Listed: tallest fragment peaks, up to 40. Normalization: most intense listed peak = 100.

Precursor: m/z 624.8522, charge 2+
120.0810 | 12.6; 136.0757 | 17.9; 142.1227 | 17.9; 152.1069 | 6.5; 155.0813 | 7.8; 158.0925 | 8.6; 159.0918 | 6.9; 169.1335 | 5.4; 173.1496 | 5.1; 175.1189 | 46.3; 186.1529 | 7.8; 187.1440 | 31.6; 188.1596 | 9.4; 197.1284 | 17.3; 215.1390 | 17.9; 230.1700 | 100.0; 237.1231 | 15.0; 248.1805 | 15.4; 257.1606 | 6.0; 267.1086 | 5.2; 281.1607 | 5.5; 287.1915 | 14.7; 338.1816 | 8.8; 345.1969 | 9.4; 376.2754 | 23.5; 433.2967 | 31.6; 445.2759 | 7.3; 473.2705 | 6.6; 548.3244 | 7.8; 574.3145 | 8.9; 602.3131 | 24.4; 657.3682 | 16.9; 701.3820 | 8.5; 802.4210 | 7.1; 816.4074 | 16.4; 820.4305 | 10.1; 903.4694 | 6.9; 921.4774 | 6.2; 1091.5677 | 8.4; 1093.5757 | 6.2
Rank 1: (tmt)-GWEVDGK(tmt)
Estimated probability: 0.99
PTMs: a TMT 6/10/11-plex tag on the N-terminus and a TMT 6/10/11-plex tag on K7
Elemental formula: C51[13C]8H91N11[15N]2O16
Theoretical neutral mass: 1247.6916 Da
Precursor error: -1.4 ppm
Bonds covered: 6 of 6
Source protein: Starch-binding domain-containing protein 1 (Stbd1, Q8C7E7)
Observed mass: 1247.690 Da
Residues whose order the peaks leave open: none
Peak labels:
159.0918  imm(W)
230.1700  tag ion
287.1915  b1
376.2754  y1
433.2967  y2
445.2759  a2
473.2705  b2
548.3244  y3
574.3145  a3
602.3131  b3
701.3820  b4
816.4074  b5

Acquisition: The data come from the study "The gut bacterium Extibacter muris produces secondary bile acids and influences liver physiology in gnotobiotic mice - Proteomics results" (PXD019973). Origin (species): Mus musculus. Conditions of this sample: material: liver. The proteins underwent trypsin digestion. Mass spectrometer used: Q Exactive HF.